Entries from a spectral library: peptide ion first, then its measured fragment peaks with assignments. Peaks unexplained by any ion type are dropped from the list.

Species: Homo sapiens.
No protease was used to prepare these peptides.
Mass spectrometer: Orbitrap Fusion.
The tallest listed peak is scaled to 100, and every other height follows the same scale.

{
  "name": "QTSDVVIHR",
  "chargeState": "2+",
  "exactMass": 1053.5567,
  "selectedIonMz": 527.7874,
  "mz_array": [101.071, 110.071, 175.119, 202.119, 203.067, 212.103, 213.088, 230.114, 251.151, 295.152, 302.136, 312.179, 401.204, 408.236, 414.163, 415.147, 425.263, 507.304, 513.232, 514.215, 524.331, 612.300, 613.284, 623.400, 725.384, 738.428, 807.449, 808.435, 825.460, 908.500, 926.508],
  "intensity_array": [5, 7, 28, 6, 5, 10, 6, 4, 3, 9, 5, 24, 3, 5, 14, 26, 48, 4, 6, 10, 71, 7, 3, 56, 5, 29, 3, 5, 100, 4, 53],
  "ann": ["a1", "imm. H", "y1", "a2", "int(SD)", "b2-H2O", "b2-NH3", "b2", "int(IH)", "y2-NH3", "int(SDV)", "y2", "int(SDVV)", "y3-NH3", "b4-H2O", "b4-NH3", "y3", "y4-NH3", "b5-H2O", "b5-NH3", "y4", "b6-H2O", "b6-NH3", "y5", "b7-H2O", "y6", "y7-H2O", "y7-NH3", "y7", "y8-H2O", "y8"]
}
Conf.: 99%

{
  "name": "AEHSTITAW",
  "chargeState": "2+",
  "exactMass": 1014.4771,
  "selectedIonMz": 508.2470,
  "mz_array": [110.071, 159.092, 173.092, 183.077, 205.098, 276.135, 320.136, 338.146, 407.168, 425.179, 498.232, 526.226, 611.315, 621.299, 639.311, 722.347, 740.356, 793.385, 811.395],
  "intensity_array": [29, 45, 8, 33, 100, 30, 17, 43, 11, 25, 6, 29, 12, 29, 14, 48, 9, 16, 7],
  "ann": ["imm. H", "imm. W", "a2", "b2-H2O", "y1", "y2", "b3-H2O", "b3", "b4-H2O", "b4", "a5", "b5", "a6", "b6-H2O", "b6", "b7-H2O", "b7", "b8-H2O", "b8"]
}
Conf.: 98%

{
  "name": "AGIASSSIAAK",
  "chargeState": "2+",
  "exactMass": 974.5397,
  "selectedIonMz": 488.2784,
  "mz_array": [129.066, 129.103, 143.118, 147.113, 157.134, 159.077, 171.113, 185.129, 201.124, 214.156, 218.150, 242.151, 272.161, 285.193, 289.188, 313.188, 329.182, 333.141, 359.193, 375.187, 382.210, 400.220, 402.272, 576.337, 645.359, 663.369, 716.395, 734.406, 847.490, 904.511],
  "intensity_array": [4, 9, 11, 8, 5, 4, 5, 5, 3, 2, 12, 22, 4, 3, 27, 3, 2, 4, 3, 2, 3, 5, 7, 19, 4, 66, 13, 100, 4, 6],
  "ann": ["b2", "y1-H2O", "int(GI-CO)", "y1", "int(IA-CO)", "int(AS)", "int(GI)", "int(IA)", "y2-NH3", "a3", "y2", "b3", "y3-NH3", "a4", "y3", "b4", "int(GIAS)", "int(ASSS)", "y8-NH3++", "int(SSSI)", "b5-H2O", "b5", "y4", "y6", "y7-H2O", "y7", "y8-H2O", "y8", "y9", "y10"]
}
Conf.: 99%

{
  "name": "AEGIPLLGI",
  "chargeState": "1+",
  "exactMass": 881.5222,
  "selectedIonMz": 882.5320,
  "mz_array": [171.113, 173.092, 189.124, 201.087, 258.109, 268.166, 284.197, 302.208, 324.229, 343.198, 371.193, 381.250, 397.209, 415.292, 440.251, 450.235, 468.246, 512.345, 553.335, 563.320, 581.331, 666.420, 694.414],
  "intensity_array": [12, 8, 14, 29, 66, 12, 4, 40, 75, 34, 13, 35, 2, 7, 8, 3, 17, 100, 26, 4, 26, 16, 3],
  "ann": ["y2-H2O", "a2", "y2", "b2", "b3", "int(GIP)", "y3-H2O", "y3", "int(IPL)", "a4", "b4", "int(GIPL)", "int(EGIP)", "y4", "a5", "b5-H2O", "b5", "y5", "a6", "b6-H2O", "b6", "a7", "b7"]
}
Conf.: 99%

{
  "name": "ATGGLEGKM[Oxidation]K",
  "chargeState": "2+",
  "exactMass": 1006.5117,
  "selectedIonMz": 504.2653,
  "mz_array": [129.103, 143.118, 145.097, 147.113, 155.082, 159.077, 171.113, 173.093, 186.124, 212.103, 216.098, 228.135, 230.150, 243.134, 276.138, 287.136, 294.149, 297.156, 315.167, 329.183, 357.176, 361.200, 389.710, 415.267, 479.266, 544.310, 590.298, 608.309, 657.396, 714.417, 721.393, 771.438, 778.415, 817.425, 835.438, 872.485, 918.475, 936.483, 1007.521],
  "intensity_array": [18, 5, 29, 4, 8, 5, 3, 17, 8, 7, 9, 6, 5, 3, 3, 5, 13, 4, 4, 4, 5, 4, 9, 18, 28, 28, 13, 34, 9, 20, 8, 100, 17, 3, 89, 23, 5, 31, 13],
  "ann": ["y1-H2O", "int(GL-CO)", "a2", "y1", "b2-H2O", "int(TG)", "int(GL)", "b2", "int(GK)", "b3-H2O", "int(TGG)", "int(GGL)", "y2-CH4SO", "int(LE)", "y2-H2O", "b4", "y2", "int(EGK-H2O)", "int(EGK)", "int(TGGL)", "int(GGLE)", "y6++", "y7++", "y4-CH4SO", "y4", "y5-CH4SO", "y5-H2O", "y5", "y6-CH4SO", "y7-CH4SO", "y6", "y8-CH4SO", "y7", "y8-H2O", "y8", "y9-CH4SO", "y9-H2O", "y9", "p"]
}
Conf.: 99%

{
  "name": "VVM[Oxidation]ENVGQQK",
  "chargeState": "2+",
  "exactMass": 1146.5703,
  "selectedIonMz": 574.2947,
  "mz_array": [129.102, 147.113, 171.150, 199.144, 247.111, 257.161, 258.145, 275.172, 277.085, 346.180, 385.220, 386.205, 391.130, 443.228, 460.252, 475.224, 490.197, 492.760, 524.760, 559.319, 673.364, 784.397, 802.407, 885.445, 949.444, 984.515],
  "intensity_array": [24, 5, 80, 32, 7, 6, 18, 8, 9, 17, 5, 6, 8, 23, 63, 9, 16, 7, 6, 36, 48, 14, 90, 89, 100, 38],
  "ann": ["y1-H2O", "y1", "a2", "b2", "int(VM[Oxidation])", "y2-H2O", "y2-NH3", "y2", "int(M[Oxidation]E)", "b3", "y3-H2O", "y3-NH3", "int(M[Oxidation]EN)", "y4-NH3", "y4", "b4", "int(VM[Oxidation]EN)", "y9-CH4SO++", "y9++", "y5", "y6", "y7-H2O", "y7", "y8-CH4SO", "y8", "y9-CH4SO"]
}
Conf.: 99%